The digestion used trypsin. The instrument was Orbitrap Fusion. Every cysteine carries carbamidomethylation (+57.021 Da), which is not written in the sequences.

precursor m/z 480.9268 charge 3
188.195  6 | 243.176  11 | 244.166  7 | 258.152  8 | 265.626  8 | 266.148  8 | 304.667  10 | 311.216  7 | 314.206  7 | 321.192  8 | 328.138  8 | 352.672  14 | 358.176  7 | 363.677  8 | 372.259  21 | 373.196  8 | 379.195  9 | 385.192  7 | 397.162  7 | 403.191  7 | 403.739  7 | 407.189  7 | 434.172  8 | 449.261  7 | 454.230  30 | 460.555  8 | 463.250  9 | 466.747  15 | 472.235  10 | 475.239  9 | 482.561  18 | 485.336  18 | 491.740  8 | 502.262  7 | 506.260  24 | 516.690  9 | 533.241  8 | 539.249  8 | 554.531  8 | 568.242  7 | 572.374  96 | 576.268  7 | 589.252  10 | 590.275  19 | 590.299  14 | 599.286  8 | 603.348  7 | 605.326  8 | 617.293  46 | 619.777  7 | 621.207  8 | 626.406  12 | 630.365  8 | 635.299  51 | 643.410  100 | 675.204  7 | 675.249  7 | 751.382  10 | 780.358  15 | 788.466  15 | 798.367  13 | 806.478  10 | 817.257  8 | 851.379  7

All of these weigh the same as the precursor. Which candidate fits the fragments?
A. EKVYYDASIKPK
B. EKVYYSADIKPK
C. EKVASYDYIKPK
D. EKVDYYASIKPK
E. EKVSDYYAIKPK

Chosen: D (EKVDYYASIKPK). Matches (b and y ions) = 7 for A, 4 for B, 4 for C, 11 for D and 4 for E.

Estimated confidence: 99%
Fragment matches: {"243.176": "y4^2+", "244.166": "y2", "372.259": "y3", "403.739": "y7^2+", "454.230": "b4-H2O", "472.235": "b4", "485.336": "y4", "506.260": "internal-KVDY", "572.374": "y5", "590.299": "b10-H2O^2+", "617.293": "b5-H2O", "635.299": "b5", "643.410": "y6", "780.358": "b6-H2O", "788.466": "y7-H2O", "798.367": "b6", "806.478": "y7", "851.379": "b7-H2O"}